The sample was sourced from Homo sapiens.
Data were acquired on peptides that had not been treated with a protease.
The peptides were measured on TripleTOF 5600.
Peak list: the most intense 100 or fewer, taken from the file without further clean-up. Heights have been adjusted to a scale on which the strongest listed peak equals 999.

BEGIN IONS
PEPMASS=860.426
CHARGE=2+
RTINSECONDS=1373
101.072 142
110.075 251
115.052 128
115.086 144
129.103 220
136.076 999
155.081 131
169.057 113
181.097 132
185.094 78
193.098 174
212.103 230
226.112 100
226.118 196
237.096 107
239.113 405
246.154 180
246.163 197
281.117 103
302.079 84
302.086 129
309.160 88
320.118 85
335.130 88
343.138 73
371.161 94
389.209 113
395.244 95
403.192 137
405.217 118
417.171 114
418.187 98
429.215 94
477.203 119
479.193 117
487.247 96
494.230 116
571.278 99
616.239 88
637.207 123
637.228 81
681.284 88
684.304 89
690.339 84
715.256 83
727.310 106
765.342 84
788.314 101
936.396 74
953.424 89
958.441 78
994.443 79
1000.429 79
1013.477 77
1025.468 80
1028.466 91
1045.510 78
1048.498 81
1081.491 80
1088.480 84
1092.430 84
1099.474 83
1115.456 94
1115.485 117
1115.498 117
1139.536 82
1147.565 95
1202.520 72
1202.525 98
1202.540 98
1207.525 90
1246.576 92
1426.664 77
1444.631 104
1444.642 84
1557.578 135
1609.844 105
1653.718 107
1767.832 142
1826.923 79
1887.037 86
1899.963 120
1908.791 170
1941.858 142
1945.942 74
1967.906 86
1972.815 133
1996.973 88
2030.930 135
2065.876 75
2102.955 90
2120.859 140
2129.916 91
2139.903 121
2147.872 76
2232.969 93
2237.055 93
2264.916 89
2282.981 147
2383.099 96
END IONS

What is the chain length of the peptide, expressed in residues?
Residues: 14.

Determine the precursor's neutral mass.
1718.837 Da, from (m/z − 1.00728) × 2.

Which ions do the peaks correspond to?
136.076 [Y immonium], 246.154 [y(2)], 405.217 [b(3)], 1028.466 [y(8)], 1081.491 [b(9)-H2O], 1099.474 [b(9)], 1115.498 [y(9)], 1202.525 [y(10)], 1246.576 [b(10)], 1426.664 [y(12)-H2O], 1444.642 [y(12)]

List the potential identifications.
1) FKELSSYEDFLDAR [99%]